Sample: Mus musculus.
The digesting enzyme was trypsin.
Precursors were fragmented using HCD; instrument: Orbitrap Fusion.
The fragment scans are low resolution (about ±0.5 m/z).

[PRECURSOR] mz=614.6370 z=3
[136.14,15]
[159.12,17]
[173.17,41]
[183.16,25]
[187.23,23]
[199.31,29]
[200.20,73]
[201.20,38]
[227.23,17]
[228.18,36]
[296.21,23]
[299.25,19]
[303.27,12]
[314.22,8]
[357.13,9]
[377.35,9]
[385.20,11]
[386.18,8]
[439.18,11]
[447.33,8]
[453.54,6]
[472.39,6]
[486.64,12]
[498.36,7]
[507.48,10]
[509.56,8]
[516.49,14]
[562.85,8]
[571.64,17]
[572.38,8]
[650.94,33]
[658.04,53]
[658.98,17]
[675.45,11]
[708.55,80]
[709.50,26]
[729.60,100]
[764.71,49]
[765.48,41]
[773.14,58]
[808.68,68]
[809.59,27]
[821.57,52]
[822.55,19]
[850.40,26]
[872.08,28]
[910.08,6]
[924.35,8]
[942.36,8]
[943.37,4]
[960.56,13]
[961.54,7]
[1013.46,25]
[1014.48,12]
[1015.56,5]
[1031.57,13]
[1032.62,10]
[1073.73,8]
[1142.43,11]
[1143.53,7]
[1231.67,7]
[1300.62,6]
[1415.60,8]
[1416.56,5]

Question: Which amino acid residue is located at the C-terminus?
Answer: Arginine, R.

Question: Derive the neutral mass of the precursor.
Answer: It comes to 1840.889 Da, via (m/z − 1.00728) × 3.

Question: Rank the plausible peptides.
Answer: VTLLDGTEYSCDLEKR
Match probability: 99%

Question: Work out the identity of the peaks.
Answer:
136.14 → immonium Y
173.17 → a2
183.16 → b2-H2O
296.21 → b3-H2O
303.27 → y2
314.22 → b3
498.36 → y8-H2O++
507.48 → y8++
562.85 → y9-H2O++
571.64 → y9++
650.94 → y11++
708.55 → y12++
764.71 → y13++
821.57 → y14++
850.40 → y7
872.08 → y15++
1013.46 → y8
1014.48 → y8 iso1
1142.43 → y9
1143.53 → y9 iso1
1300.62 → y11
1415.60 → y12
1416.56 → y12 iso1

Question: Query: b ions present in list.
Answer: b3.

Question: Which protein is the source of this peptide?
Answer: Band 4.1-like protein 2 (Epb41l2, O70318), residues 215 to 230.

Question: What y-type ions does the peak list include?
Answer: y2, y7, y8, y9, y11, y12, y13, y14 and y15.